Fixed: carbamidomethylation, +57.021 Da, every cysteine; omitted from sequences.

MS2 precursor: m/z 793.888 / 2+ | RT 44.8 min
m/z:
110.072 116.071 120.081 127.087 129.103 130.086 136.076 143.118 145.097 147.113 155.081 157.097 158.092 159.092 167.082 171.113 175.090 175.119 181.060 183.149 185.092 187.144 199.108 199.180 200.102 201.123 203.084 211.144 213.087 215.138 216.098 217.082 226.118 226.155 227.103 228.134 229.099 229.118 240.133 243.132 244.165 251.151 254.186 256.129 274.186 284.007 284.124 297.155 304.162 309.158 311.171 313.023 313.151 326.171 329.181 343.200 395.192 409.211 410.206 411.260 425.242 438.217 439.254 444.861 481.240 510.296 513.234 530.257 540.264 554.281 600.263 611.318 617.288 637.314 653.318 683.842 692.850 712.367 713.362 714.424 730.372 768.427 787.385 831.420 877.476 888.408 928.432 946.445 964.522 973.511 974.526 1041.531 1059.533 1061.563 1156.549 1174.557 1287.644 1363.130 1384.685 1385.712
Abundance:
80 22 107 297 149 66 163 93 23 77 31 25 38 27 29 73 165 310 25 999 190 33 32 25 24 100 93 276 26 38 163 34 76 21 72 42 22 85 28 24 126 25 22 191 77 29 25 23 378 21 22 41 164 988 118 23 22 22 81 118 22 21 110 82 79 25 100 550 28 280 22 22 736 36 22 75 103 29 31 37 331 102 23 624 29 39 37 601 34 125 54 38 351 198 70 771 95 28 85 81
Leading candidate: AMPIDLDTLSPEER
Confidence in the match: very strong, 99%
Modifications: none
Chemical formula: C67H111N17O25S
Intensity explained: 69%
From protein: Large ribosomal subunit protein mL55 (MRPL55, Q7Z7F7)
Labelled peaks: PI-CO internal at 183.149, PID internal at 326.171, y10 at 1174.557, y5 at 617.288, y7 at 831.420, y8 at 946.445, y4 at 530.257, y2 at 304.162, y9 at 1059.533, y6 at 730.372, y1 at 175.119, PIDLD internal at 554.281, PI internal at 211.144, SP internal at 185.092, a2 at 175.090, PIDL internal at 439.254, y12++ at 692.850, y4-NH3 at 513.234, LS internal at 201.123, y11 at 1287.644, b2 at 203.084, y12 at 1384.685, ID internal at 229.118, y12-H2O++ at 683.842, PE internal at 227.103, y10-H2O at 1156.549, TL internal at 215.138, y1-NH3 at 158.092, y8-H2O at 928.432, DT internal at 217.082, TL-CO internal at 187.144, PE-CO internal at 199.108, SP-H2O internal at 167.082, y6-H2O at 712.367, SP-CO internal at 157.097, MP internal at 229.099, y5-NH3 at 600.263

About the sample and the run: The sample was sourced from Homo sapiens. Which fragmentation method? HCD.